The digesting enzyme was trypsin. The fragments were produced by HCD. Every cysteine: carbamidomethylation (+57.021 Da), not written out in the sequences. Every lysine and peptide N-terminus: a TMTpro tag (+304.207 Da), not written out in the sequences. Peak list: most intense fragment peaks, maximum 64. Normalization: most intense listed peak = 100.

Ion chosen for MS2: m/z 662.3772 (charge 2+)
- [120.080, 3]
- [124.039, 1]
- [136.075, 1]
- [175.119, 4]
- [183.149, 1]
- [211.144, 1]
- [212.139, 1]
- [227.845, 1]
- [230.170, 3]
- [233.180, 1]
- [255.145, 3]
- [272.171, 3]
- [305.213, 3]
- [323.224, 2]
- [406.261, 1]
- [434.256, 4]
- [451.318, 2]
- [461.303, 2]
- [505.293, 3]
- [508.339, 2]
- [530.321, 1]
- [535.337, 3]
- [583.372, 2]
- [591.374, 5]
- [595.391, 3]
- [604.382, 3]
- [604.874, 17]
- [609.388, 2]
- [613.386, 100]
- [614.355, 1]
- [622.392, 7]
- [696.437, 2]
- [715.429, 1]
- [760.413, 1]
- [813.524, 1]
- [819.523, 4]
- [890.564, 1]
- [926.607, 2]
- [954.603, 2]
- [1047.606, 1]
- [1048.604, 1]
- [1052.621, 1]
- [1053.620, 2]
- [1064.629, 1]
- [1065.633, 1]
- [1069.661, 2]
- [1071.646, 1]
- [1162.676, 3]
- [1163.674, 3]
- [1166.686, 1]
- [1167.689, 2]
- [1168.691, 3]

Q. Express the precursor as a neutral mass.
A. 1322.740 Da, which is the difference m/z − 1.00728 multiplied by 2.

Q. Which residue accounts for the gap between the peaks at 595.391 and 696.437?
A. The peaks are 101.046 apart, matching threonine (T) with residue mass 101.048.

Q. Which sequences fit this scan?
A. S(ph)RTPLLPR
Reliability: 95%
Not ruled out: none

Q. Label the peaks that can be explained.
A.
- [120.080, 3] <none>
- [124.039, 1] <none>
- [136.075, 1] <none>
- [175.119, 4] <y1>
- [183.149, 1] <int. PL-CO>
- [211.144, 1] <int. PL>
- [212.139, 1] <none>
- [227.845, 1] <none>
- [230.170, 3] <none>
- [233.180, 1] <none>
- [255.145, 3] <y2-NH3>
- [272.171, 3] <y2>
- [305.213, 3] <intact tag>
- [323.224, 2] <none>
- [406.261, 1] <none>
- [434.256, 4] <none>
- [451.318, 2] <none>
- [461.303, 2] <none>
- [505.293, 3] <none>
- [508.339, 2] <none>
- [530.321, 1] <none>
- [535.337, 3] <none>
- [583.372, 2] <none>
- [591.374, 5] <none>
- [595.391, 3] <y5>
- [604.382, 3] <none>
- [604.874, 17] <none>
- [609.388, 2] <none>
- [613.386, 100] <precursor-H3PO4 2+>
- [614.355, 1] <none>
- [622.392, 7] <none>
- [696.437, 2] <y6>
- [715.429, 1] <none>
- [760.413, 1] <none>
- [813.524, 1] <none>
- [819.523, 4] <none>
- [890.564, 1] <none>
- [926.607, 2] <none>
- [954.603, 2] <b6-H3PO4>
- [1047.606, 1] <none>
- [1048.604, 1] <none>
- [1052.621, 1] <none>
- [1053.620, 2] <none>
- [1064.629, 1] <none>
- [1065.633, 1] <none>
- [1069.661, 2] <none>
- [1071.646, 1] <none>
- [1162.676, 3] <none>
- [1163.674, 3] <none>
- [1166.686, 1] <none>
- [1167.689, 2] <none>
- [1168.691, 3] <none>

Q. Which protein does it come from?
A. Serine/arginine repetitive matrix protein 2 (SRRM2, Q9UQ35), residues 2032 to 2039.

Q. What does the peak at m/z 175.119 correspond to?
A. That's y1 at m/z 175.119, in other words the last residue (R), charge 1+.

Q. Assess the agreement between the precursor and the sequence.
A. Expected m/z 662.3771; deviation +0.2 ppm.

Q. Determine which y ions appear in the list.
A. y1, y2, y5 and y6.